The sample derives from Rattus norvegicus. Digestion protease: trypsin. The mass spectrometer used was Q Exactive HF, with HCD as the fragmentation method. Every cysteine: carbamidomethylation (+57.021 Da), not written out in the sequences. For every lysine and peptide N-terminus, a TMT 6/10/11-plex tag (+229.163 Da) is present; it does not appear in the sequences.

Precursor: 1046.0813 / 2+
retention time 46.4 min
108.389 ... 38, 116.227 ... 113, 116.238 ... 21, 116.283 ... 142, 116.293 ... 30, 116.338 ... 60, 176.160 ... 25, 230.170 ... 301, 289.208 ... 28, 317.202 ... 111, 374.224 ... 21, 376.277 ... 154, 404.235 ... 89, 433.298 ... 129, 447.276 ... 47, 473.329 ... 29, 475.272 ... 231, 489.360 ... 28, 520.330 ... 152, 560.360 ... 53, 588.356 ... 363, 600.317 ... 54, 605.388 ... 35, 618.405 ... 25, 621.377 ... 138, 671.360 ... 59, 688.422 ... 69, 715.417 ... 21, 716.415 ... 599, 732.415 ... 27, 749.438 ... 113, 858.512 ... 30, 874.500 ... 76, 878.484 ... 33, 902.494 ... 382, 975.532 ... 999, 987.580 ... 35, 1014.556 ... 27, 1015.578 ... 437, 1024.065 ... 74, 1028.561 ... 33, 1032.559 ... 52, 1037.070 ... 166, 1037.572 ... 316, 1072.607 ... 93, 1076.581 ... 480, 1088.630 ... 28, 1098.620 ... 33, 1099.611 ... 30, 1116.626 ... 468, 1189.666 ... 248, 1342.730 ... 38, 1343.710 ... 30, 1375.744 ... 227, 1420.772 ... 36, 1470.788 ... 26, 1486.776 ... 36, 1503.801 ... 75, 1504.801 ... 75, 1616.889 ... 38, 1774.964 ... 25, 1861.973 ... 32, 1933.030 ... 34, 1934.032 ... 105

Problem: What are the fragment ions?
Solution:
y(1)	376.277
y(2)	433.298
y(3)	520.330
y(4)	621.377
y(5)	749.438
y(6)	878.484
y(7)	975.532
y(8)	1076.581
y(9)	1189.666
y(10)	1375.744
y(11)	1503.801
y(12)	1616.889
y(14)	1774.964
b(1)	317.202
b(2)	404.235
b(3)	475.272
b(4)	588.356
b(5)	716.415
b(6)	902.494
b(7)	1015.578
b(8)	1116.626
b(10)	1342.730
b(11)	1470.788
y(5)-NH3	732.415
y(11)-NH3	1486.776
b(8)-H2O	1098.620
b(8)-NH3	1099.611
a(1)	289.208
a(3)	447.276
a(4)	560.360
a(5)	688.422
a(6)	874.500
a(7)	987.580
a(8)	1088.630
p-H2O²⁺	1037.070
p-NH3²⁺	1037.572
intact tag	230.170
y(11)+i	1504.801

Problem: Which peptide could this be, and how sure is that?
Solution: SSALQWLTPEQTSGK, probability 0.99